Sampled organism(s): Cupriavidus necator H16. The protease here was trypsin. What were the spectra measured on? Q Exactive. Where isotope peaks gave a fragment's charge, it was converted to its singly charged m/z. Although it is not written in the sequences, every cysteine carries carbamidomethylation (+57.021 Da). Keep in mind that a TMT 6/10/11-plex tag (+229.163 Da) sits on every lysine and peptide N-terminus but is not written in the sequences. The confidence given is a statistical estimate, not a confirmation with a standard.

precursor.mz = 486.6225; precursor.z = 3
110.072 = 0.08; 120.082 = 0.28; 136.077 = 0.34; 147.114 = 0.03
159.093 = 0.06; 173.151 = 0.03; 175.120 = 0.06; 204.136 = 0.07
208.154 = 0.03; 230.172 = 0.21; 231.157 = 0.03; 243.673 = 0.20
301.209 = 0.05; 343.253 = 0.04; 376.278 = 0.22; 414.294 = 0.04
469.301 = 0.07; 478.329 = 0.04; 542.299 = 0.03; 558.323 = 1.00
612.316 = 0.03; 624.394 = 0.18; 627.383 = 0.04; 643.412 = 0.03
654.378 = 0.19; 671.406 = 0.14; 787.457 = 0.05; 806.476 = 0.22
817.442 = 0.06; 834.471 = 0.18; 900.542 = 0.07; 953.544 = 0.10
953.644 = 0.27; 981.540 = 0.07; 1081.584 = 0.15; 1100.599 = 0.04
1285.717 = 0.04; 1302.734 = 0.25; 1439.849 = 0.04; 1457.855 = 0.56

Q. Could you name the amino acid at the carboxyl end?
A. Lysine (K)

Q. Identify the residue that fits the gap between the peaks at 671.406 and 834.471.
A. They sit 163.065 apart, and that matches tyrosine (Y) (residue mass 163.063).

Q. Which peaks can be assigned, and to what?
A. 376.278 (y1); 624.394 (y3); 787.457 (y4); 900.542 (y5); 558.323 (b3); 671.406 (b4); 834.471 (b5); 981.540 (b6); 654.378 (b4-17); 817.442 (b5-17); 643.412 (a4); 806.476 (a5); 953.544 (a6); 1457.855 (precursor); 120.082 (imm. F); 136.077 (imm. Y); 230.172 (whole tag)

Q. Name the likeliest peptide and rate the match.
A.
#1 RGDLYFTK | 0.99